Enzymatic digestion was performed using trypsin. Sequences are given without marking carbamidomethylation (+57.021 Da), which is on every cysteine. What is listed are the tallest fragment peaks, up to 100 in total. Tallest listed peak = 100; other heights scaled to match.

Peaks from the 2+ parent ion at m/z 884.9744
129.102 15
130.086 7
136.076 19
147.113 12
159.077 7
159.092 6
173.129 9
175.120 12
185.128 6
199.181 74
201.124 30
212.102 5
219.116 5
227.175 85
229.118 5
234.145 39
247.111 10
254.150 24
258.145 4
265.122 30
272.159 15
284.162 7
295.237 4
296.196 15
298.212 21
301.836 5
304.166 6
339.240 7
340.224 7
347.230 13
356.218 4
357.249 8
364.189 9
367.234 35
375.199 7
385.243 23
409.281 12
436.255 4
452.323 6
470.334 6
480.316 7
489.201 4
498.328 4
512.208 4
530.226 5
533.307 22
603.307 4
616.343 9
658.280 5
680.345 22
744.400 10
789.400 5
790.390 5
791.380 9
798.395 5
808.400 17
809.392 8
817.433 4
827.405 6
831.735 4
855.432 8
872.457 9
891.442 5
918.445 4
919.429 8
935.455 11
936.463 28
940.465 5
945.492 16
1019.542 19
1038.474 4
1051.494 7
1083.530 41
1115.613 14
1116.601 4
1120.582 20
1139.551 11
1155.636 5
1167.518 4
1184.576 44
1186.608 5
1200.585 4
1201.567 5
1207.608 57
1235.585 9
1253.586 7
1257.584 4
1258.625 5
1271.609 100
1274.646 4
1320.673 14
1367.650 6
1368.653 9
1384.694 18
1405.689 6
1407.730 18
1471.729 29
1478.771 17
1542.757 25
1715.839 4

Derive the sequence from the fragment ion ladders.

The precursor, m/z 884.9744 with charge state 2+, has neutral mass 1767.934 Da.

y series read C-terminus first; origin at water plus a proton (19.018):
y1 147.113: +128.095 = K
y2 234.145: +87.032 = S
y3 347.230: +113.085 = L/I
y4 533.307: +186.077 = W
y5 680.345: +147.038 = M(+15.99)
y6 808.400: +128.055 = Q
y7 936.463: +128.063 = Q
y8 1083.530: +147.067 = F
y9 1184.576: +101.046 = T
y10 1271.609: +87.033 = S
y11 1384.694: +113.085 = L/I
y12 1471.729: +87.035 = S
y13 1542.757: +71.028 = A
MH+ - last y ion: 226.18 = tentatively L/I + L/I

The b series is read from the N-terminus and starts from a proton (1.007):
b2 227.175: +226.168 = tentatively L/I + L/I
b3 298.212: +71.037 = A
b4 385.243: +87.031 = S
b5 498.328: +113.085 = L/I

So far the sequence reads (226.168 Da)ASLSTFQQM[Oxidation]WLSK, with masses in place of the unread parts. L = Leu or Ile.

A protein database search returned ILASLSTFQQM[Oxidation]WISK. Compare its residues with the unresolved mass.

226.168: IL, 226.168 by calculation
Whole peptide: calculated 1767.923 Da, measured 1767.934.

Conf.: 0.90
Peak labels: 129.102 y1-H2O; 130.086 y1-NH3; 147.113 y1; 159.077 internal-AS; 159.092 W immonium; 173.129 internal-SL-CO; 185.128 internal-LA; 199.181 a2; 201.124 internal-SL; 227.175 b2; 234.145 y2; 254.150 internal-LAS-H2O; 272.159 internal-LAS; 298.212 b3; 347.230 y3; 357.249 a4; 367.234 b4-H2O; 385.243 b4; 470.334 a5; 480.316 b5-H2O; 498.328 b5; 533.307 y4; 616.343 y5-CH4SO; 680.345 y5; 744.400 y6-CH4SO; 790.390 y6-H2O; 791.380 y6-NH3; 808.400 y6; 872.457 y7-CH4SO; 918.445 y7-H2O; 919.429 y7-NH3; 936.463 y7; 1083.530 y8; 1120.582 y9-CH4SO; 1184.576 y9; 1207.608 y10-CH4SO; 1271.609 y10; 1384.694 y11; 1405.689 b12-NH3; 1407.730 y12-CH4SO; 1471.729 y12; 1478.771 y13-CH4SO; 1542.757 y13